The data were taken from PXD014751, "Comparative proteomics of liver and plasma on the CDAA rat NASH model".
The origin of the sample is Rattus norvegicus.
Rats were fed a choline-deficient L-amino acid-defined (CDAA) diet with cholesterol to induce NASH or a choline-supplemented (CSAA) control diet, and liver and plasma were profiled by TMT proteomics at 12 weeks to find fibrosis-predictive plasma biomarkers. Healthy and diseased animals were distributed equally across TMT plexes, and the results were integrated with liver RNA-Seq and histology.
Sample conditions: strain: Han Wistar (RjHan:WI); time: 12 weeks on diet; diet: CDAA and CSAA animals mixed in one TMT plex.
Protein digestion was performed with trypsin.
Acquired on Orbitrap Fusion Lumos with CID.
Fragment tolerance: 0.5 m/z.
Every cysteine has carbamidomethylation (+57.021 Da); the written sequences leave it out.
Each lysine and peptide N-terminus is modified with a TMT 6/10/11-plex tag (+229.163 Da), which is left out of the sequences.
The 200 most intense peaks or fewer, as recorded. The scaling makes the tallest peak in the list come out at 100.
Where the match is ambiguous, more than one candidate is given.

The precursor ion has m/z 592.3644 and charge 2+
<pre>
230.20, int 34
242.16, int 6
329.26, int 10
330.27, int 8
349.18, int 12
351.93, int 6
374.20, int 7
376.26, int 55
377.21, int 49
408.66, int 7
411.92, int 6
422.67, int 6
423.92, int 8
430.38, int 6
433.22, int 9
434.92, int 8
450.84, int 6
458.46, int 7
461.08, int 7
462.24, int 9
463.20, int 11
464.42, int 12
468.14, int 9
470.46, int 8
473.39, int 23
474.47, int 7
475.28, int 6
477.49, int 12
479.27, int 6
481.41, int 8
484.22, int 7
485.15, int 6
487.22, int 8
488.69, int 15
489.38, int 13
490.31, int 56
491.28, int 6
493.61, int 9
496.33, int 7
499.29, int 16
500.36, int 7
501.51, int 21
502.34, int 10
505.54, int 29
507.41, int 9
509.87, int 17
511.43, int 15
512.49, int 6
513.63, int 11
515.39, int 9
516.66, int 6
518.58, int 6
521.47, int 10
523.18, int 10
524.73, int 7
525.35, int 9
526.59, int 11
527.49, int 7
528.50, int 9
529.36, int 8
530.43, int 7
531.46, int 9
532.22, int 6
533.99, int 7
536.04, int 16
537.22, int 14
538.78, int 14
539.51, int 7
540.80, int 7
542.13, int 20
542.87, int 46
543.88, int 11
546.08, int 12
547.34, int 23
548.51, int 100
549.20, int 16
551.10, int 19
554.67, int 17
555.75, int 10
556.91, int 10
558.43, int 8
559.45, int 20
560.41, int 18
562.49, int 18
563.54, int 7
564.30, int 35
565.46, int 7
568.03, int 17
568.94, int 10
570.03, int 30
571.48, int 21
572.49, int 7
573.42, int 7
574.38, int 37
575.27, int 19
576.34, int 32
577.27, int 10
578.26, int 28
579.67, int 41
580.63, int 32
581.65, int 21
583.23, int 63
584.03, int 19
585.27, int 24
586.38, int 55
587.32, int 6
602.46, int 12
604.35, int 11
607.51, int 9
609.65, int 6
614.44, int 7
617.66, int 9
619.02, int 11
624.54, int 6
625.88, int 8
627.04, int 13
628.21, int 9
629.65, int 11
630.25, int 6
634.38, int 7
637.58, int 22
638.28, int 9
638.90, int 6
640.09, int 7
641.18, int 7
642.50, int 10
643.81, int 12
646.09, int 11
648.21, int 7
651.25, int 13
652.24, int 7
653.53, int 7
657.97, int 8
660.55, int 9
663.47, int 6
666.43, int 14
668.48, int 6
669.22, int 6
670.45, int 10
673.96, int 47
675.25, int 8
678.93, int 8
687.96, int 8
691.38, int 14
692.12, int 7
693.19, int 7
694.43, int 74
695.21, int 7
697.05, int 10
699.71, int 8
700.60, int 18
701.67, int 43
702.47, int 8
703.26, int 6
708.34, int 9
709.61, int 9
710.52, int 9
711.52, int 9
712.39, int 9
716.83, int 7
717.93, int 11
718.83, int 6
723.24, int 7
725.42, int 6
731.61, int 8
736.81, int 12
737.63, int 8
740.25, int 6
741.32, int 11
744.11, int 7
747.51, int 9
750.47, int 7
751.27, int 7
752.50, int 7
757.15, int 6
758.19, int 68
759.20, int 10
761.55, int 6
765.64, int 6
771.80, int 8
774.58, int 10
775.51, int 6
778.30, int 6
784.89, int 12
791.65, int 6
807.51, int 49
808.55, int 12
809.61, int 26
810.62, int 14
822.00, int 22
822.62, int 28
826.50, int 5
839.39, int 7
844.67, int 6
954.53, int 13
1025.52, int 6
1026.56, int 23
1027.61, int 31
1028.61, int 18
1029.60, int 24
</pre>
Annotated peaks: 376.26: y(1) +K | 750.47: y(5) | 807.51: y(6) +G | 547.34: b(3) +FGL | 604.35: b(4) +G | 586.38: b(4)-H2O | 349.18: a(1) | 583.23: parent-H2O++ | 587.32: b(4)-H2O M+1
Peptide: FGLGGFK, very weak, 30%; or FIGFGGK, very weak, 30%; or something else, weak, 40%
More than one peptide fits the precursor and some of the fragments.
Precursor neutral mass: 1182.714 Da